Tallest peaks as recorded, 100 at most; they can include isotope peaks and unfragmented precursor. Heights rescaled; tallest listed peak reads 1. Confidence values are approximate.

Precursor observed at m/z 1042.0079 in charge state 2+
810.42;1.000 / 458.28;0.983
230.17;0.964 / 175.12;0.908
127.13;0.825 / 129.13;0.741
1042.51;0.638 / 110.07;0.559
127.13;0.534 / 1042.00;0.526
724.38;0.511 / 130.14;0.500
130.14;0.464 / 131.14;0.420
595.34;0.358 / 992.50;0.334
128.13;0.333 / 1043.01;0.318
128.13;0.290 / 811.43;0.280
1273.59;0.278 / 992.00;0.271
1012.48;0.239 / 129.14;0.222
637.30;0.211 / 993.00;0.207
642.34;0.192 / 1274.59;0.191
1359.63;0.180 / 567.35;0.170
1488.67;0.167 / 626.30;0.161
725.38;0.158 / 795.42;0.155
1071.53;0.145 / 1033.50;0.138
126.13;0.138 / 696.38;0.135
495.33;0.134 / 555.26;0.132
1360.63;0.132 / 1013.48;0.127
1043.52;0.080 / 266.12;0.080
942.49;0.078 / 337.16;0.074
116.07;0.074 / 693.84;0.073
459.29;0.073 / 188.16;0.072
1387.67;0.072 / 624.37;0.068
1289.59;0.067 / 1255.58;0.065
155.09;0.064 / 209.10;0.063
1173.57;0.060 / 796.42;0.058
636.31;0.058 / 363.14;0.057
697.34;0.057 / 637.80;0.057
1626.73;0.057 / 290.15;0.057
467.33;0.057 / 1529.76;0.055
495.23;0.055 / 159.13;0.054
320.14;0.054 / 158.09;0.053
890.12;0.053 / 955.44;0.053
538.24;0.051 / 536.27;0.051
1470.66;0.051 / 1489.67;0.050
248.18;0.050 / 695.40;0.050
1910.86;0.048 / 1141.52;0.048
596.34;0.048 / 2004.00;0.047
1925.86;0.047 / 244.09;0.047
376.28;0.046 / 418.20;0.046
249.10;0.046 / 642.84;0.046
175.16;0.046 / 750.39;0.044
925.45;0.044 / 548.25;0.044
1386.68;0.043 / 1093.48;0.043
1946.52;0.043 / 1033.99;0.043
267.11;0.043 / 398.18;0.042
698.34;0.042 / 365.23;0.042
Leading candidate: [+229.1629]-K[+100.0160]HEAFESDLAAHQDR
Conf.: 0.90
Runners-up: nothing close
PTMs: a TMT 6/10/11-plex tag on the N-terminus and succinylation on K1
Elemental formula: C86[13C]4H136N25[15N]O31
Theoretical neutral mass: 2081.9969 Da
Precursor error: +2.1 ppm
Backbone bonds with an ion: 14 of 14
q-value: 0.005
Fragment matches:
y_1: 175.12
y_2: 290.15
y_3: 418.20
y_4: 555.26
y_5: 626.30
y_6: 697.34
y_7: 810.42
y_8: 925.45
y_9: 1012.48
y_10: 1141.52
y_12: 1359.63
y_13: 1488.67
b_1: 458.28
b_2: 595.34
b_3: 724.38
b_4: 795.42
b_5: 942.49
b_6: 1071.53
b_8: 1273.59
b_8^2+: 637.30
b_9: 1386.68
b_9^2+: 693.84
y_1-17: 158.09
y_4-17: 538.24
y_13-18: 1470.66
b_8-18: 1255.58
a_2: 567.35
a_3: 696.38
parent-17^2+: 1033.50
parent^2+: 1042.00
int. AH: 209.10
int. QD: 244.09
int. HE-18: 249.10
int. HQ: 266.12
int. HE: 267.11
int. AHQ: 337.16
immonium H: 110.07
tag ion: 230.17
reporter: 126.13
reporter: 127.13
reporter: 127.13
reporter: 128.13
reporter: 128.13
reporter: 129.13
reporter: 129.14
reporter: 130.14
reporter: 130.14
reporter: 131.14
b_1 iso1: 459.29
b_2 iso1: 596.34
b_8^2+ iso1: 637.80
y_6 iso1: 698.34
b_3 iso1: 725.38
b_4 iso1: 796.42
y_7 iso1: 811.43
y_9 iso1: 1013.48
parent^2+ iso1: 1042.51
parent^2+ iso2: 1043.01
parent^2+ iso3: 1043.52
b_8 iso1: 1274.59
y_12 iso1: 1360.63
y_13 iso1: 1489.67

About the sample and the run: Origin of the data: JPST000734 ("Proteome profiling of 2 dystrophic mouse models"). Organism of origin: Mus musculus. Conditions of this sample: strain: C57BL/6 background; material: tibialis anterior muscle; health: mixed: healthy and Duchenne muscular dystrophy models; multiplexed genotypes: wild type, mdx, mdx52 (3 mice each); fraction: IEF fraction 45. For digestion, trypsin was used. Acquisition details: instrument Q Exactive, fragmentation HCD.